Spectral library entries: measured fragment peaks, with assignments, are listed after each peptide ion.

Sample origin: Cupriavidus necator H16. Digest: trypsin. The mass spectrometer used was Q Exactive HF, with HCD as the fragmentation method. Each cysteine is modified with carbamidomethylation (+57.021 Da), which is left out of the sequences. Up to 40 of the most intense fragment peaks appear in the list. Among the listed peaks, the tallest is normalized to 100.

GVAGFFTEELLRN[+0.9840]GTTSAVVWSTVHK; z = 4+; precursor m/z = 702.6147
209.506: 16, 228.135: 17 "b3", 231.113: 9, 259.144: 9, 262.118: 9,
266.161: 10 "y2-H2O", 267.149: 11, 276.134: 22 "AGF internal", 284.172: 28 "y2", 404.230: 20,
428.738: 18 "y7^2", 484.288: 12 "y4", 571.320: 39 "y5", 576.284: 17, 710.366: 9,
732.404: 9, 743.720: 9 "y20^3", 744.391: 9, 757.400: 100 "y6", 771.432: 9,
788.400: 9 "b15-H2O^2", 792.746: 8 "y21^3", 822.429: 10 "y15^2", 845.486: 17, 856.468: 74 "y7",
878.971: 10 "y16^2", 879.474: 12 "y16^2+i", 935.515: 14 "y17^2", 949.996: 9, 955.538: 31 "y8",
959.512: 9, 1000.037: 15 "y18^2", 1026.579: 13 "y9", 1064.554: 25 "y19^2", 1106.576: 10 "y20-NH3^2",
1113.606: 14 "y10", 1115.080: 40 "y20^2", 1188.615: 17 "y21^2", 1372.725: 9 "y13", 1373.705: 9
Reliability: 95%

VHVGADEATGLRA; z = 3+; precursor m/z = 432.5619
101.071: 15, 102.055: 33 "immonium E", 102.068: 21, 110.072: 84 "immonium H", 120.081: 14,
129.102: 14, 133.086: 36, 136.076: 20, 166.061: 18, 173.129: 46,
175.119: 48, 177.112: 14, 207.113: 21, 237.135: 58 "b2", 259.159: 15 "y5^2",
281.664: 25, 312.177: 22, 336.202: 22 "b3", 338.206: 13, 359.240: 18 "y3",
362.026: 16, 393.536: 21, 399.207: 17, 404.877: 40, 416.261: 82 "y4",
425.262: 36, 436.268: 13 "a5", 464.263: 16 "b5", 481.242: 17, 517.310: 100 "y5",
562.323: 31, 570.336: 19 "y6-H2O", 579.289: 33 "b6", 580.309: 20, 588.345: 19 "y6",
616.378: 34, 675.405: 14, 692.352: 19, 708.332: 39 "b7", 779.370: 13 "b8"
Reliability: 99%

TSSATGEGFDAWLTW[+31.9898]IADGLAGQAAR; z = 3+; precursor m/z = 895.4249
202.050: 10, 223.107: 9, 246.156: 12 "y2", 251.103: 17, 262.119: 8,
296.197: 9, 317.193: 13 "y3", 320.124: 20 "TW[+31.9898] internal", 329.146: 10 "b4-H2O", 364.186: 14,
433.208: 13 "LTW[+31.9898] internal", 445.253: 8 "y4", 502.273: 67 "y5", 573.310: 66 "y6", 630.337: 14,
678.340: 11, 686.396: 15 "y7", 694.333: 25, 743.416: 68 "y8", 807.419: 9,
858.443: 79 "y9", 906.453: 8, 922.444: 11, 924.426: 34, 929.480: 100 "y10",
994.484: 9, 1006.410: 13 "b11-H2O", 1016.515: 11, 1024.424: 20 "b11", 1042.564: 22 "y11",
1064.520: 15, 1080.514: 20, 1176.573: 9, 1192.491: 14 "b12-H2O", 1210.500: 15 "b12",
1260.634: 11 "y12", 1305.575: 8 "b13-H2O", 1312.634: 12, 1323.584: 12 "b13", 1361.681: 25 "y13"
Reliability: 90%